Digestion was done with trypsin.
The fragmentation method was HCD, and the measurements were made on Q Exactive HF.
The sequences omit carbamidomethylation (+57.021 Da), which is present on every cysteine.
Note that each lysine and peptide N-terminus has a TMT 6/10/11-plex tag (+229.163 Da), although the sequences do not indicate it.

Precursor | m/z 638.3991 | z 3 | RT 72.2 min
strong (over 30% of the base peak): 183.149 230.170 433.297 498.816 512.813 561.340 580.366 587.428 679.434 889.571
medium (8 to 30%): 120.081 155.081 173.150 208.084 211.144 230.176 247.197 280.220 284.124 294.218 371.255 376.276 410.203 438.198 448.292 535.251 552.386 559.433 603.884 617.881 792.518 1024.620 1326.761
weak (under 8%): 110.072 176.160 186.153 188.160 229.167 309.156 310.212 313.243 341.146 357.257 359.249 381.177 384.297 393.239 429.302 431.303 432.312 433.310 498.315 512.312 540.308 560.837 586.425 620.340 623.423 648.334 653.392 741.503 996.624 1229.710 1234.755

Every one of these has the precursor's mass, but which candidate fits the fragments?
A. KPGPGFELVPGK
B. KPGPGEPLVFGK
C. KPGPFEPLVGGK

Answer: B

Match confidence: 99%
Peak labels: 120.081 [F immonium], 155.081 [internal PG], 183.149 [internal PL-CO], 211.144 [internal PL], 230.170 [cleaved tag], 284.124 [internal PGE], 294.218 [b1 2+], 309.156 [internal PGPG], 310.212 [internal PLV], 341.146 [internal GPGE], 359.249 [y1-NH3], 371.255 [b3 2+], 376.276 [y1], 381.177 [internal PGEP], 433.297 [y2], 438.198 [internal PGPGE], 448.292 [b5 2+], 512.813 [b6 2+], 535.251 [internal PGPGEP], 559.433 [a1], 561.340 [b7 2+], 580.366 [y3], 587.428 [b1], 617.881 [b8 2+], 679.434 [y4], 741.503 [b3], 792.518 [y5], 889.571 [y6], 996.624 [a6], 1024.620 [b6], 1229.710 [y10], 1234.755 [b8], 1326.761 [y11]